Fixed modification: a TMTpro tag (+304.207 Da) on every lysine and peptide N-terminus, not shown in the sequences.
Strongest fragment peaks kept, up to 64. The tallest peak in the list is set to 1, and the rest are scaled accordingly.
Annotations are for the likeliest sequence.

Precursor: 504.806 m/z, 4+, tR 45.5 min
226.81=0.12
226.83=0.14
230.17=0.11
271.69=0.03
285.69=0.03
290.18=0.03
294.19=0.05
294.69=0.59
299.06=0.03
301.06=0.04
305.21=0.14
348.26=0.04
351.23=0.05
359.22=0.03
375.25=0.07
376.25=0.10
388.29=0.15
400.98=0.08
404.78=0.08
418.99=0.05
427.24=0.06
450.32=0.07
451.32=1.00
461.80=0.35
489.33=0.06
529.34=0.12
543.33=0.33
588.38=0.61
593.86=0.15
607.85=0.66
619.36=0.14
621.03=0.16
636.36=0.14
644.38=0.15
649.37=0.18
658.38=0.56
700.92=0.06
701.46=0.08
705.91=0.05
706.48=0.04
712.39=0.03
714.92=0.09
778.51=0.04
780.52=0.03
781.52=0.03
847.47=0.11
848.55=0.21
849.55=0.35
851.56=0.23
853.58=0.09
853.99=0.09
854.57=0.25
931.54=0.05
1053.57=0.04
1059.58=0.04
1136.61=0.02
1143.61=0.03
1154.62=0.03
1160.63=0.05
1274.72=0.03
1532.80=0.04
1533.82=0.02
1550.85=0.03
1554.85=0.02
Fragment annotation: y1+ +K at 451.32; y2+ +H at 588.38; y2++ at 294.69; y3+ +L at 701.46; y3++ at 351.23; y5+ +ET at 931.54; b1+ +A at 376.25; b2++ +K at 404.78; b4++ +GG at 461.80; b5++ +Y at 543.33; b6++ +E at 607.85; b7++ +T at 658.38; b8++ +L at 714.92; b3-NH3+ at 848.55; b7-H2O++ at 649.37; b8-H2O++ at 705.91; a1+ at 348.26; intact tag at 305.21
First choice: AKGGYETLHK
Confidence in the match: 0.99
Mods: only the fixed ones | Chemical formula: C73[13C]21H153N17[15N]6O24 | Monoisotopic mass: 2015.1985 Da | Bonds covered: 8 of 9 | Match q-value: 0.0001 | Source protein: NADH-quinone oxidoreductase subunit F (nuoF, Q6MIR7) | Position in protein: 24-33 | Protein's organism: Bdellovibrio bacteriovorus | Neutral mass: 2015.195 Da

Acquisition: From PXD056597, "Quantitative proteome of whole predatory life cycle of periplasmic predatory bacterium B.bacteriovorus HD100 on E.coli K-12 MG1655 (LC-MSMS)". Source species: Bdellovibrio bacteriovorus HD100. Sample conditions: strain: HD100 and K-12 MG1655; material: cell pellet; genotype: wild type; medium: Ca/HEPES buffer. The proteins underwent trypsin digestion. The instrument in this experiment was Orbitrap Fusion Lumos.